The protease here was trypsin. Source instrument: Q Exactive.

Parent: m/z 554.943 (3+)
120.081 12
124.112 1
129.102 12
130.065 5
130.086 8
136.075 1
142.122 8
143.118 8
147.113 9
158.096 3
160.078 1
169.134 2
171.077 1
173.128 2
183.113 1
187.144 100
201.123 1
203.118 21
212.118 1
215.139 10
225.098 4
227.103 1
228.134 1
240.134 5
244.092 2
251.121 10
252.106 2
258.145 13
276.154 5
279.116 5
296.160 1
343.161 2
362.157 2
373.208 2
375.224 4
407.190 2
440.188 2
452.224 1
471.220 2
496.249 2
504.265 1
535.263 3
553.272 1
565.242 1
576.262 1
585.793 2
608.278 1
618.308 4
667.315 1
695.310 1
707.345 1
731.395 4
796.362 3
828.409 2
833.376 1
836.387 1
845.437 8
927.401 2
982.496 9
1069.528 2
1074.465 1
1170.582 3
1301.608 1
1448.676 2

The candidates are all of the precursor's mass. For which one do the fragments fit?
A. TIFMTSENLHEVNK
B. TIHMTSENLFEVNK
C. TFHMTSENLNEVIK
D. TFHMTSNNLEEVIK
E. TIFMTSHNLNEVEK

E: TIFMTSHNLNEVEK.

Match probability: 99%
Fragment matches: 120.081 = F immonium; 129.102 = y1-H2O; 130.086 = y1-NH3; 147.113 = y1; 187.144 = a2; 215.139 = b2; 225.098 = internal SH; 228.134 = internal NL; 244.092 = internal NE; 251.121 = internal FM-CO; 258.145 = y2-H2O; 276.154 = y2; 279.116 = internal FM; 343.161 = internal NEV; 375.224 = y3; 440.188 = internal TSHN; 452.224 = internal SHNL; 471.220 = internal NLNE; 504.265 = y4; 535.263 = y9²⁺; 585.793 = y10²⁺; 618.308 = y5; 731.395 = y6; 828.409 = y7-NH3; 845.437 = y7; 982.496 = y8; 1069.528 = y9; 1170.582 = y10; 1301.608 = y11; 1448.676 = y12